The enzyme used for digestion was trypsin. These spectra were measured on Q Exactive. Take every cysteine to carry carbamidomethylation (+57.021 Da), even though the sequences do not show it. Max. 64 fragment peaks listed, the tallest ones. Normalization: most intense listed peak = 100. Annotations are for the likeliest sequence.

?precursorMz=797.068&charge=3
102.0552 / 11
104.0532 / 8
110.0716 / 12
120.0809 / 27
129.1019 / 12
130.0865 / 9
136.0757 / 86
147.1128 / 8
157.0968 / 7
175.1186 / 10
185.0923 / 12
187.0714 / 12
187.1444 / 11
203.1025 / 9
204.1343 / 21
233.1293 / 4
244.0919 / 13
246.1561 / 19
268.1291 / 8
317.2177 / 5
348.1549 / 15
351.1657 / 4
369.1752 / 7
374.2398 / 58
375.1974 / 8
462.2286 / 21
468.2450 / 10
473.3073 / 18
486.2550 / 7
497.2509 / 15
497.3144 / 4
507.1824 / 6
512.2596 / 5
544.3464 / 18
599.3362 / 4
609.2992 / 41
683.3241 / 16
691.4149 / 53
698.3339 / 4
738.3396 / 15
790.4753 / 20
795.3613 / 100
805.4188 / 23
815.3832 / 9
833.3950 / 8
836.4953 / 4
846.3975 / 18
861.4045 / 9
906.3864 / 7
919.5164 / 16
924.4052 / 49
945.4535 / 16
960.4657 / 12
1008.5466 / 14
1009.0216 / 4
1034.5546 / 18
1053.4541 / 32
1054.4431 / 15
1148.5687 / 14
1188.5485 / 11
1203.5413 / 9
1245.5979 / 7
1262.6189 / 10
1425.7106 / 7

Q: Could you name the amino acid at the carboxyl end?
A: Lysine [K].

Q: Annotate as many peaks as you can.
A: 147.1128 y1 +K, 204.1343 y2 +G, 317.2177 y3 +L, 374.2398 y4 +G, 473.3073 y5 +V, 544.3464 y6 +A, 691.4149 y7 +F, 790.4753 y8 +V, 919.5164 y9 +E, 1034.5546 y10 +D, 1425.7106 y13 +YNN, 203.1025 b2 +TT, 129.1019 y1-H2O, 130.0865 y1-NH3, 1245.5979 y12-NH3, 185.0923 b2-H2O, 348.1549 b3-H2O, 833.3950 b8-H2O, 486.2550 int(PSTTV), 507.1824 int(YNND), 599.3362 int(PSTTVI), 102.0552 imm. E, 120.0809 imm. F, 136.0757 imm. Y

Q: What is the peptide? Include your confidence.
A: TTYPSTTVIYNNDEVFAVGLGK, confident

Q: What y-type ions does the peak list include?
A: y1, y2, y3, y4, y5, y6, y7, y8, y9, y10 and y13.

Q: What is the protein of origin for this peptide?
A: transketolase (CG5103, Q8MZ62), residues 473 to 494 (other genes whose proteins hold it: 1).

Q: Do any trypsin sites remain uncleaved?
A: Zero.

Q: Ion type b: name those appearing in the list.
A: b2.